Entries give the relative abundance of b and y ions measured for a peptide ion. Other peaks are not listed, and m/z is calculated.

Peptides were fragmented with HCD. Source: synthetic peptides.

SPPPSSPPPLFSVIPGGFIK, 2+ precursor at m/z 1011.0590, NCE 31
147.113; 7 <y1>,
185.092; 51 <b2>,
260.197; 9 <y2>,
282.145; 35 <b3>,
379.198; 9 <b4>,
407.265; 3 <y3>,
464.287; 4 <y4>,
466.230; 13 <b5>,
521.308; 3 <y5>,
553.262; 26 <b6>,
618.361; 100 <y6>,
650.314; 4 <b7>,
686.405; 11 <y13^2>,
731.445; 13 <y7>,
734.932; 35 <y14^2>,
830.513; 2 <y8>,
870.490; 4 <y17^2>,
917.545; 7 <y9>,
919.017; 97 <y18^2>,
957.504; 2 <b10>,
967.543; 21 <y19^2>,
1064.614; 5 <y10>,
1104.572; 3 <b11>,
1274.751; 8 <y12>,
1290.673; 3 <b13>,
1371.803; 15 <y13>,
1403.757; 9 <b14>,
1468.856; 46 <y14>,
1555.888; 4 <y15>,
1642.920; 2 <y16>,
1739.973; 6 <y17>,
1837.026; 7 <y18>

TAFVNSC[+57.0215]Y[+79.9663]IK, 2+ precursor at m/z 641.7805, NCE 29
147.113; 6 <y1>,
173.092; 37 <b2>,
260.197; 3 <y2>,
320.160; 50 <b3>,
419.229; 5 <b4>,
432.670; 2 <y6^2>,
482.204; 4 <y7^2>,
503.227; 6 <y3>,
555.738; 18 <y8^2>,
591.257; 2 <y9^2>,
663.257; 13 <y4>,
750.289; 38 <y5>,
864.332; 100 <y6>,
963.401; 58 <y7>,
1110.469; 43 <y8>,
1181.506; 2 <y9>

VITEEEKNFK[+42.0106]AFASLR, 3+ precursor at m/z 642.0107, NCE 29
175.119; 3 <y1>,
213.160; 22 <b2>,
288.203; 1 <y2>,
297.174; 1 <y5^2>,
314.207; 3 <b3>,
375.235; 7 <y3>,
446.272; 10 <y4>,
491.279; 2 <y8^2>,
593.341; 19 <y5>,
612.348; 7 <y10^2>,
664.378; 31 <y6>,
676.870; 8 <y11^2>,
741.391; 15 <y12^2>,
805.912; 15 <y13^2>,
829.430; 2 <b7>,
834.483; 9 <y7>,
856.436; 100 <y14^2>,
912.978; 6 <y15^2>,
943.473; 1 <b8>,
981.552; 7 <y8>,
1090.542; 2 <b9>,
1095.595; 12 <y9>,
1223.690; 2 <y10>,
1352.732; 1 <y11>

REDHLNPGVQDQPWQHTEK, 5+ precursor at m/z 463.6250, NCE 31
147.113; 8 <y1>,
269.622; 6 <b4^2>,
276.155; 2 <y2>,
309.156; 2 <y7^3>,
326.164; 7 <b5^2>,
377.203; 8 <y3>,
383.186; 100 <b6^2>,
401.178; 7 <b3>,
414.704; 3 <y6^2>,
431.712; 13 <b7^2>,
460.223; 69 <b8^2>,
463.230; 39 <y7^2>,
509.757; 13 <b9^2>,
514.262; 12 <y4>,
538.237; 16 <b4>,
555.266; 2 <y14^3>,
573.786; 3 <b10^2>,
631.300; 4 <b11^2>,
642.321; 10 <y5>,
651.321; 12 <b5>,
765.364; 27 <b6>,
828.400; 14 <y6>,
919.438; 3 <b8>,
925.453; 11 <y7>,
1018.506; 2 <b9>

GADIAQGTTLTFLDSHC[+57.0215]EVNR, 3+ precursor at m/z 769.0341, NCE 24
129.066; 6 <b2>,
175.119; 3 <y1>,
244.093; 40 <b3>,
289.162; 2 <y2>,
357.177; 21 <b4>,
388.230; 1 <y3>,
428.214; 20 <b5>,
451.201; 1 <y7^2>,
508.714; 1 <y8^2>,
517.273; 2 <y4>,
556.273; 9 <b6>,
565.256; 2 <y9^2>,
613.294; 1 <b7>,
638.791; 4 <y10^2>,
677.304; 4 <y5>,
689.314; 7 <y11^2>,
714.342; 2 <b8>,
745.856; 6 <y12^2>,
796.380; 11 <y13^2>,
814.362; 3 <y6>,
846.904; 13 <y14^2>,
875.415; 91 <y15^2>,
901.394; 7 <y7>,
939.444; 55 <y16^2>,
974.963; 100 <y17^2>,
1016.421; 8 <y8>,
1031.505; 5 <y18^2>,
1089.018; 4 <y19^2>,
1129.505; 6 <y9>,
1276.574; 6 <y10>,
1377.622; 6 <y11>

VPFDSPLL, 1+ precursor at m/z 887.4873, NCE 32
197.128; 53 <b2>,
245.186; 16 <y2>,
342.239; 99 <y3>,
429.271; 29 <y4>,
459.224; 51 <b4>,
546.256; 100 <b5>,
756.393; 38 <b7>,
788.419; 67 <y7>

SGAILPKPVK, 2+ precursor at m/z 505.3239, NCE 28
145.061; 11 <b2>,
147.113; 12 <y1>,
216.098; 40 <b3>,
284.694; 2 <y5^2>,
329.182; 48 <b4>,
341.237; 4 <y6^2>,
343.234; 26 <y3>,
397.779; 15 <y7^2>,
433.297; 17 <y8^2>,
442.266; 14 <b5>,
461.808; 12 <y9^2>,
471.329; 4 <y4>,
568.382; 100 <y5>,
681.466; 67 <y6>,
794.550; 23 <y7>,
863.535; 8 <b9>,
865.587; 5 <y8>

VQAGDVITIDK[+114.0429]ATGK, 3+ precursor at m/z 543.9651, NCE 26
147.113; 10 <y1>,
204.134; 7 <y2>,
228.134; 48 <b2>,
299.171; 9 <b3>,
305.182; 11 <y3>,
376.219; 9 <y4>,
423.738; 14 <y7^2>,
471.220; 12 <b5>,
474.261; 26 <y8^2>,
530.803; 10 <y9^2>,
570.288; 31 <b6>,
618.357; 15 <y5>,
637.851; 10 <y11^2>,
666.362; 16 <y12^2>,
683.372; 9 <b7>,
701.880; 89 <y13^2>,
733.384; 78 <y6>,
765.910; 17 <y14^2>,
846.468; 40 <y7>,
947.516; 100 <y8>,
1060.600; 22 <y9>

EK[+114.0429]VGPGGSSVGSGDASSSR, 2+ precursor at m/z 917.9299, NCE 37
175.119; 8 <y1>,
262.151; 6 <y2>,
349.183; 5 <y3>,
372.188; 24 <b2>,
436.215; 9 <y4>,
471.256; 28 <b3>,
507.252; 75 <y5>,
528.278; 3 <b4>,
622.279; 5 <y6>,
654.295; 7 <y15^2>,
679.301; 12 <y7>,
682.805; 5 <y16^2>,
766.333; 14 <y8>,
823.354; 61 <y9>,
826.405; 1 <b8>,
922.422; 19 <y10>,
1009.454; 28 <y11>,
1096.487; 18 <y12>,
1153.508; 24 <y13>,
1210.529; 23 <y14>,
1307.582; 57 <y15>,
1364.604; 100 <y16>,
1463.672; 40 <y17>

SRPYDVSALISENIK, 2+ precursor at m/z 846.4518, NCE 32
147.113; 57 <y1>,
244.140; 26 <b2>,
260.197; 27 <y2>,
374.240; 22 <y3>,
438.714; 9 <b8^2>,
495.256; 21 <b9^2>,
503.282; 9 <y4>,
551.798; 18 <b10^2>,
590.314; 36 <y5>,
595.314; 20 <b11^2>,
619.283; 44 <b5>,
703.398; 13 <y6>,
718.352; 12 <b6>,
876.421; 53 <b8>,
989.505; 100 <b9>,
1073.620; 16 <y10>,
1102.589; 50 <b10>,
1188.647; 8 <y11>,
1189.621; 22 <b11>,
1318.664; 39 <b12>,
1432.707; 81 <b13>,
1448.763; 18 <y13>,
1545.791; 17 <b14>